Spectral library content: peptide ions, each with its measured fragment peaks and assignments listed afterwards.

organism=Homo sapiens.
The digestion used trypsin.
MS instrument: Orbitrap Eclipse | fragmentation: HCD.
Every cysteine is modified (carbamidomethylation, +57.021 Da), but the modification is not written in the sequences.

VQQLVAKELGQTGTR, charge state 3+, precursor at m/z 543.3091
110.071 11
117.102 23
129.102 37
175.119 17 y1
194.081 8
200.140 23 a2
211.108 31 b2-NH3
214.156 12 int(QL-CO)
228.135 66 b2
240.098 9
242.151 13 int(QL)
246.128 50
252.109 9
333.190 13 y3
341.219 15 int(QLV)
353.183 11
356.194 25 b3
401.290 9
402.234 10
412.148 12
434.238 25 y4
440.258 7
461.603 8
482.287 13
495.277 22 y9++
500.357 9
504.285 26
507.308 13
523.268 20
526.281 9
530.794 50 y10++
534.796 66
562.296 16 y5
580.329 35 y11++
587.392 21
595.371 12
601.820 8
602.304 9
615.817 11
619.319 76 y6
627.010 9
632.682 51
636.870 49 y12++
651.836 8
652.362 11
666.407 19
683.375 8
683.881 9
691.895 42 y13-H2O++
692.390 100 y13-NH3++
700.900 66 y13++
715.451 12
732.403 52 y7
747.407 7
747.908 9
756.417 42 y14-NH3++
764.926 16 y14++
829.491 24
843.438 16 y8-H2O
861.447 85 y8
883.432 9
989.542 29 y9
1060.579 49 y10
1159.649 24 y11
Reliability: high, 99%

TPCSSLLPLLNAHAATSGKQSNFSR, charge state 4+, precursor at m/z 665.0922
110.071 11 imm H
129.102 25
133.043 11 imm C(cam)
136.076 8
153.066 8
171.113 16 a2
175.119 13 y1
181.554 18
197.129 9
199.108 9 b2
215.102 13
252.108 10
270.143 11
344.145 11
448.191 11
450.180 10
483.567 39
483.902 58
501.253 15
523.266 14 y4
538.278 12
563.626 18 y16+++
565.265 11
591.805 11 y11++
610.295 31 y5
627.311 19 y12++
628.332 11
633.666 42 y18+++
634.001 64 y18+++ M+1
634.680 13
635.349 12
639.825 15
640.083 36
640.335 31
658.335 21
660.829 16 precursor-NH3++++
661.096 15
671.690 12
695.848 31 y13++
731.364 18 y14++
738.354 24 y6
741.357 20 b7-H2O
759.370 38 b7
768.431 18
788.386 32 y15++
817.412 12
826.403 14
828.408 23 b24+++
844.931 18 y16++
845.429 26 y16++ M+1
884.943 20
889.418 12
889.930 22
901.979 15
934.496 14
941.490 42 y18-NH3++
947.434 16
949.999 100 y18++
951.489 27 b9-H2O
969.518 19 b9
1010.505 15 y9
1074.542 13
1182.589 13 y11
1253.635 18 y12
Reliability: high, 99%

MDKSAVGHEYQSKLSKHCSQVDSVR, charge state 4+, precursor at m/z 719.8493
110.071 20 imm H
129.102 43
226.119 14
244.129 19 int(DK)
247.075 11 b2
252.110 11
361.221 29 y3
462.205 13 b4
478.220 19 b9++
544.255 35 y9++
632.309 14 b6
641.323 12 y16+++
651.817 15 y11++
654.324 11
658.334 58 y23++++
658.587 63 y23++++ M+1
678.674 12
683.334 23
684.679 48
687.093 19 y24++++
687.344 30 y24++++ M+1
687.594 20 y24++++ M+2
692.338 11
696.336 16 b18+++
698.010 97
699.883 24
700.369 21
701.869 10
703.374 15 y6
707.993 14
708.349 42
708.864 24
710.876 85
714.003 24
714.334 40
715.352 35 precursor-H2O++++
715.601 50 precursor-NH3++++
715.852 68 precursor-NH3++++ M+1
730.024 20 y18+++
738.254 34
749.035 55 y19+++
760.238 14
772.908 13
782.056 28 y20+++
790.408 32 y7
805.736 26 y21+++
806.070 46 y21+++ M+1
815.924 34 y14++
826.394 11 b8
832.463 12
834.747 100 y22+++
877.444 39 y23+++
879.952 13 y15++
895.443 10
915.787 26 y24+++
916.123 52 y24+++ M+1
920.957 12
950.439 35 y8
955.455 11
961.489 22 y16++
978.479 10
1026.005 21 y17++
1087.500 30 y9
1123.051 12 y19++
Reliability: high, 99%

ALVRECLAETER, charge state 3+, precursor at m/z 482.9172
117.015 4
126.750 4
148.176 4
157.133 43 a2
175.119 20 y1
181.552 17
185.128 12 b2
224.846 6
232.112 7
365.190 7 b6++
405.210 25 y3
407.733 8
464.244 5
502.894 5
516.240 9 y4-H2O
516.934 6
517.258 11
518.427 6
534.254 36 y4
537.287 11
547.301 9
582.281 20 y9++
601.815 10
605.292 43 y5
623.311 6
631.814 100 y10++
632.923 5
638.373 8
646.599 6
658.351 9
688.355 23 y11++
707.334 8
718.377 11 y6
729.374 27 b6
814.453 10
842.470 9
1042.842 6
Reliability: high, 99%